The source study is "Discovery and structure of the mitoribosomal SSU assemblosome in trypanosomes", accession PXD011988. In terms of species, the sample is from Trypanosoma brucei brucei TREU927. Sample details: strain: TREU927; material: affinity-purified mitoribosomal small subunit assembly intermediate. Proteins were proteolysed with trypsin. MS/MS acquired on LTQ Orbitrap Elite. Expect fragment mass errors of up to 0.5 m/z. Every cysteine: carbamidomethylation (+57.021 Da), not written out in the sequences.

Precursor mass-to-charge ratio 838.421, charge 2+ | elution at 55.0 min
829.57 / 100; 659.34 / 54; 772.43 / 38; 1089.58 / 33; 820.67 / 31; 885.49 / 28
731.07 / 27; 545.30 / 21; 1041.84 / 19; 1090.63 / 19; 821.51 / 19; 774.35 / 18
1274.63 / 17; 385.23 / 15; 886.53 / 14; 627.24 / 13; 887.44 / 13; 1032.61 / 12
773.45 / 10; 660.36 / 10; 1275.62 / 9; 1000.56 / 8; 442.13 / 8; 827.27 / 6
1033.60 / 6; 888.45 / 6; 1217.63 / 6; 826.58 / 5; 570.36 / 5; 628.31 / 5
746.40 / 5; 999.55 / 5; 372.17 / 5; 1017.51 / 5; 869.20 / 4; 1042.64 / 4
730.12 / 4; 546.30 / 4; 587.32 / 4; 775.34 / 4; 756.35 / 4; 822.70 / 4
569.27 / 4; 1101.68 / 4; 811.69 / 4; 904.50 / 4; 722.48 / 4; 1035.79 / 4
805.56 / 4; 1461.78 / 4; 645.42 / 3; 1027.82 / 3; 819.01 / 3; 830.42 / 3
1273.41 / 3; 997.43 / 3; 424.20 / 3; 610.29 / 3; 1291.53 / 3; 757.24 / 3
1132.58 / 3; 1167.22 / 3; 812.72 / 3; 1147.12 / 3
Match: QSWGQGFLINCPLR, probability 99%
PTMs: only the fixed ones
Monoisotopic mass: 1674.8300 Da
Intensity explained: 72%
Bonds covered: 10 of 13
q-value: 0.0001
Protein: Uncharacterized protein (Tb06.4F7.230, Q586A6)
Residues: 114-127
Protein's organism: Trypanosoma brucei
Residues the ladder does not order: Q1-S2, P12-R14
Fragment annotation: 385.23 is y(3) | 442.13 is b(4)-NH3 | 545.30 is y(4) | 546.30 is y(4) 13C | 569.27 is b(5)-H2O | 570.36 is b(5)-NH3 | 587.32 is b(5) | 627.24 is b(6)-NH3 | 628.31 is b(6)-NH3 13C | 659.34 is y(5) | 660.36 is y(5) 13C | 731.07 is y(12)^2+ | 772.43 is y(6) | 773.45 is y(6) 13C | 774.35 is b(7)-NH3 or y(13)^2+ | 829.57 is precursor-H2O^2+ | 885.49 is y(7) | 886.53 is y(7) 13C | 904.50 is b(8) | 999.55 is b(9)-H2O | 1000.56 is b(9)-NH3 | 1017.51 is b(9) | 1032.61 is y(8) | 1033.60 is y(8) 13C | 1089.58 is y(9) | 1090.63 is y(9) 13C | 1217.63 is y(10) | 1274.63 is y(11) | 1275.62 is y(11) 13C | 1291.53 is b(11)